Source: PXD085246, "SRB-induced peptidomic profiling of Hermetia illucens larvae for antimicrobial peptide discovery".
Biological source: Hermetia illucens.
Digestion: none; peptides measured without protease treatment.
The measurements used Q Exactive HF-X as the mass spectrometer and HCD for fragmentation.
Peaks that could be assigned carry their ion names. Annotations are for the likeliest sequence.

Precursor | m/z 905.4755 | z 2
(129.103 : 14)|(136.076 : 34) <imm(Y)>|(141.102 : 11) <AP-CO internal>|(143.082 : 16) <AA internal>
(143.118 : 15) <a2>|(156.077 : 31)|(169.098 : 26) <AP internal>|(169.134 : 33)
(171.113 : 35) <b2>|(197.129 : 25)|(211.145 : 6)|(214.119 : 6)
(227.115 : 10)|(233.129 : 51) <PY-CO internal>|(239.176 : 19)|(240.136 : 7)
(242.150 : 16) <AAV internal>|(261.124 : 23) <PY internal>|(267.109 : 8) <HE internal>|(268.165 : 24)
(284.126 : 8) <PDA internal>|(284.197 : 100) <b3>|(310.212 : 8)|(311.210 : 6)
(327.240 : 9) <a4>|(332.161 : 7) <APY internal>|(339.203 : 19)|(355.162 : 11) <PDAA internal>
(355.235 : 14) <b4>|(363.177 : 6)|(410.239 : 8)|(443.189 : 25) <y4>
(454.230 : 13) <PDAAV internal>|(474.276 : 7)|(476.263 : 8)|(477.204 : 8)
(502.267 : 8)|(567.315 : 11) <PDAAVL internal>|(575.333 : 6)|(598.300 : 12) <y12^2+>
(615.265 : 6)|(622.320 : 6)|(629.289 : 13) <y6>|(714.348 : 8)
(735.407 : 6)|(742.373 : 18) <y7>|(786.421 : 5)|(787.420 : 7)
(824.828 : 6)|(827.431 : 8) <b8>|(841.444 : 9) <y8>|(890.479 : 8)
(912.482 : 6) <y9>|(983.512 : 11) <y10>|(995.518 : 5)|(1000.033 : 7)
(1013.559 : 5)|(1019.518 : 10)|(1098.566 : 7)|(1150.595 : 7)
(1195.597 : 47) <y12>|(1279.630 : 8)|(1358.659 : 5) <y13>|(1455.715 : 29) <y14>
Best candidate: GLLAPYPDAAVLSVHESA, 99%
Mods: none; Monoisotopic mass: 1808.9309 Da; Backbone bonds with an ion: 11 of 17; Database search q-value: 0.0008; Source protein: Uncharacterized protein (HERILL_LOCUS4010, A0A7R8UHX2); Taxon: Hermetia illucens; Measured neutral mass: 1808.936 Da